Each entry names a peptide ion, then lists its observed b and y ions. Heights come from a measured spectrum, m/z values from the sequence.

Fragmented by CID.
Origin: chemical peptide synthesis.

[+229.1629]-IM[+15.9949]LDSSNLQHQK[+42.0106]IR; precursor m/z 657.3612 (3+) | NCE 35
288.203 60 y2
293.687 20 y4^2+
343.254 120 b1
362.217 380 y5^2+
426.246 90 y6^2+
458.309 380 y3
482.788 160 y7^2+
490.290 150 b2
539.809 120 y8^2+
583.325 90 y9^2+
586.367 739 y4
603.374 90 b3
626.841 619 y10^2+
684.355 70 y11^2+
692.858 200 b10^2+
718.401 519 b4
723.426 999 y5
740.897 60 y12^2+
756.888 220 b11^2+
805.433 160 b5
814.415 110 y13^2+
841.940 360 b12^2+
851.485 480 y6
892.465 90 b6
898.482 420 b13^2+
964.569 90 y7
1006.508 310 b7
1078.612 40 y8
1119.592 130 b8
1247.650 160 b9
1252.676 10 y10

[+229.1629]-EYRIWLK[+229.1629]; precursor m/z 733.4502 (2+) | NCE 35
359.213 110 b1
376.276 250 y1
472.816 30 y5^2+
489.360 170 y2
522.276 40 b2
545.816 50 b6^2+
554.347 999 y6^2+
675.439 240 y3
678.377 130 b3
788.523 230 y4
791.461 40 b4
944.624 30 y5
977.541 60 b5
1090.625 180 b6
1107.688 110 y6

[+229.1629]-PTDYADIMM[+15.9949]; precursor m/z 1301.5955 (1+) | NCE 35
428.271 20 b2
543.298 290 b3
706.361 100 b4
777.398 120 b5
874.332 10 y7
892.425 999 b6
1005.509 649 b7
1136.550 679 b8

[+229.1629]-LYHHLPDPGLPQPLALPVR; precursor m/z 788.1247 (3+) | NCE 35
343.254 60 b1
371.240 60 y3
383.253 20 y7^2+
390.721 619 b4^2+
447.282 500 y8^2+
484.324 60 y4
495.808 120 y9^2+
506.318 90 b2
552.350 50 y10^2+
553.303 519 b7^2+
555.361 60 y5
580.861 10 y11^2+
601.830 40 b8^2+
629.388 599 y12^2+
630.340 160 b9^2+
643.377 559 b3
668.445 30 y6
686.901 689 y13^2+
735.427 669 y14^2+
765.498 460 y7
780.435 80 b4
791.969 10 y15^2+
799.438 110 b12^2+
847.964 50 b13^2+
860.499 80 y16^2+
893.519 849 b5
904.506 50 b14^2+
929.028 20 y17^2+
940.025 60 b15^2+
990.572 999 b6
996.567 90 b16^2+
1010.560 20 y18^2+
1094.628 60 b18^2+
1103.693 180 y10
1105.599 220 b7
1160.715 50 y11
1202.652 10 b8
1257.768 599 y12
1259.673 120 b9
1372.757 120 b10
1469.810 310 b11